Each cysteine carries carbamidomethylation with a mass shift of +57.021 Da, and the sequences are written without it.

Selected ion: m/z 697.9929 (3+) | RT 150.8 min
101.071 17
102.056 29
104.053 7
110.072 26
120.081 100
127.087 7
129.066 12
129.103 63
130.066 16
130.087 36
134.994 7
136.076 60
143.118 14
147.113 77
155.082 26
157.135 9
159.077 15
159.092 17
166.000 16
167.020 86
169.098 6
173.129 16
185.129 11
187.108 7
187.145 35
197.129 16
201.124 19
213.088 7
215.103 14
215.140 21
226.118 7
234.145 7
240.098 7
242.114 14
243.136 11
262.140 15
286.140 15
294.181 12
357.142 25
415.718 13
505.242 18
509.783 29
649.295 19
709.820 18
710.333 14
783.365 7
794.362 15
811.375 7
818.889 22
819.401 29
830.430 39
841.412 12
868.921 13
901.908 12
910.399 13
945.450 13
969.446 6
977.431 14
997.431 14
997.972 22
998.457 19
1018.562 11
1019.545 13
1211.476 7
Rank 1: PGSDVAFHFNPRFDGWDK
Posterior probability: 0.90
PTMs: none
Bond coverage: 10 of 17
Source protein: Galectin-4 (LGALS4, P56470)
Residues: 56-73
Peak annotations:
mz,ion
147.113,y1
262.140,y2
505.242,y4
783.365,y12(2+)
818.889,y13(2+)
969.446,y16(2+)
997.972,y17(2+)
155.082,b2
242.114,b3
357.142,b4
811.375,b8
794.362,b14(2+)
129.103,y1-18
130.087,y1-17
127.087,a2
286.140,int DVA
110.072,imm(H)
120.081,imm(F)
159.092,imm(W)

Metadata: The sample comes from Homo sapiens. Sample details: material: colorectal tissue, microdissected cells (FFPE); clinical group: normal mucosa. Method used for fragmentation: HCD.